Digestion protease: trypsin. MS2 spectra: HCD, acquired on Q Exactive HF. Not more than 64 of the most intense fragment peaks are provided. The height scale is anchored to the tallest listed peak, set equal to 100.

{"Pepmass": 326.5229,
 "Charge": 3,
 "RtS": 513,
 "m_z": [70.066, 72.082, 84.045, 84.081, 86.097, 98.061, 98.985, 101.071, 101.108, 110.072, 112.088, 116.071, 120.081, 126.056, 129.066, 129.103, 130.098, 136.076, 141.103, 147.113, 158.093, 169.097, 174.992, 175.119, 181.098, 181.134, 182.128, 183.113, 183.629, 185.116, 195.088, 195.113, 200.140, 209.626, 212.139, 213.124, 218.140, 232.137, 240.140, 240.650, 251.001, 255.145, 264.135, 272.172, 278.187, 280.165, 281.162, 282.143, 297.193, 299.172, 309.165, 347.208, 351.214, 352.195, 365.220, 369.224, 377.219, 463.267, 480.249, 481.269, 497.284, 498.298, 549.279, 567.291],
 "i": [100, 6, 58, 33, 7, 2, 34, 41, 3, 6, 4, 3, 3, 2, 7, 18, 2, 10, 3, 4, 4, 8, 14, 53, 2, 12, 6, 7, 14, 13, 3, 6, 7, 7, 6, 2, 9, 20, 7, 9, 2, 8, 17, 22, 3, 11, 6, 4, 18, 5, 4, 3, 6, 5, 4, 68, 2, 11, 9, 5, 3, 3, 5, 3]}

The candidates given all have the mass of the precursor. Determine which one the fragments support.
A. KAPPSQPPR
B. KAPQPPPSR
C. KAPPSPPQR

A.

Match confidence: very strong, 99%
Matched peaks: 70.07 is imm. P, 84.05 is imm. Q-NH3, 84.08 is imm. K-NH3, 101.07 is imm. Q, 101.11 is a1, 112.09 is imm. R-NH3, 141.10 is int(AP-CO), 158.09 is y1-NH3, 169.10 is int(AP), 175.12 is y1, 182.13 is b2-H2O, 183.11 is b2-NH3, 185.12 is y3++, 195.11 is int(PP), 200.14 is b2, 232.14 is b5-H2O++, 255.15 is y2-NH3, 264.14 is int(PPS-H2O), 272.17 is y2, 280.17 is b3-NH3, 282.14 is int(PPS), 297.19 is b3, 351.21 is y3-H2O, 352.20 is y3-NH3, 369.22 is y3, 377.22 is b4-NH3, 463.27 is b5-H2O, 497.28 is y4, 567.29 is y5-NH3